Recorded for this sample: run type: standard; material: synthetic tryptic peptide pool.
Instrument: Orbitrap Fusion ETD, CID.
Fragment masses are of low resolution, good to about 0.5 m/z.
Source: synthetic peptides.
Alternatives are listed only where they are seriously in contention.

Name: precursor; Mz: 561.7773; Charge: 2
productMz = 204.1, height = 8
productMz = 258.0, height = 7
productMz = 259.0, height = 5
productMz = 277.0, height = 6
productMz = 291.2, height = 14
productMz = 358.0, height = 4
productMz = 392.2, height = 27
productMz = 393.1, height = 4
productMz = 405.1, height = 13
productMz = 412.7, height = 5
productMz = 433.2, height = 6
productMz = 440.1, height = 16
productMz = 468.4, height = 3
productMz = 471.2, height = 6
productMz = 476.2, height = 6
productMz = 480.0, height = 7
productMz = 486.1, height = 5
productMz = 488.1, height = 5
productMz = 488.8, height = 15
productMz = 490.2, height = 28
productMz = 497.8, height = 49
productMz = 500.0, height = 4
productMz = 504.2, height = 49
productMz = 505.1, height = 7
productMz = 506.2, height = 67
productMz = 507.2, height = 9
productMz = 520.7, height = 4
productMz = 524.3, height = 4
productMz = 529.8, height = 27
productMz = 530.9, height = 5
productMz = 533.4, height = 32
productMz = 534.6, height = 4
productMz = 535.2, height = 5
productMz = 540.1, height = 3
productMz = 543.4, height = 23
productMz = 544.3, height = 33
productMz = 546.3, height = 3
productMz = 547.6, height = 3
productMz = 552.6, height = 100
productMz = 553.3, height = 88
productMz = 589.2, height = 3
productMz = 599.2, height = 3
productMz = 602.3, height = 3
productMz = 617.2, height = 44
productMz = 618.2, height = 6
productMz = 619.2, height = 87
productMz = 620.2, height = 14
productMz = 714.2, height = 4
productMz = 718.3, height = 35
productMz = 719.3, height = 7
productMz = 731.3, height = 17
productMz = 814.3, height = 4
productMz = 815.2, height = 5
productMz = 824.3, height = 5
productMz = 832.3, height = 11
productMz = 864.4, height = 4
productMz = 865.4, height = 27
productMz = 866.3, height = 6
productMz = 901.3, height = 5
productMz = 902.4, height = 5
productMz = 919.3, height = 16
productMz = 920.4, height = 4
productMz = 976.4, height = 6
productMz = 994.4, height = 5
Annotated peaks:
204.1	y(2) +GK
291.2	y(3) +S
392.2	y(4) +T
506.2	y(5) +N
619.2	y(6) +I
718.3	y(7) +V
865.4	y(8) +M(ox)
433.2	y(8)(2+)
994.4	y(9) +E
497.8	y(9)(2+)
533.4	y(10)(2+) +A
258.0	b(3) +GAE
405.1	b(4) +M(ox)
504.2	b(5) +V
617.2	b(6) +I
731.3	b(7) +N
832.3	b(8) +T
919.3	b(9) +S
488.1	y(5)-18
602.3	y(6)-17
488.8	y(9)-18(2+)
486.1	b(5)-18
599.2	b(6)-18
714.2	b(7)-17
814.3	b(8)-18
815.2	b(8)-17
901.3	b(9)-18
902.4	b(9)-17
476.2	a(5)
589.2	a(6)
552.6	p-18(2+)
393.1	y(4) 13C
505.1	b(5) 13C
507.2	y(5) 13C
618.2	b(6) 13C
620.2	y(6) 13C
719.3	y(7) 13C
866.3	y(8) 13C
920.4	b(9) 13C
First choice: GAEM(ox)VINTSGK
Conf.: almost certain
Molecular formula: C45H79N13O18S
Theoretical neutral mass: 1121.5387 Da
Backbone bonds with an ion: 9 of 10
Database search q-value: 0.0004
Measured neutral mass: 1121.540 Da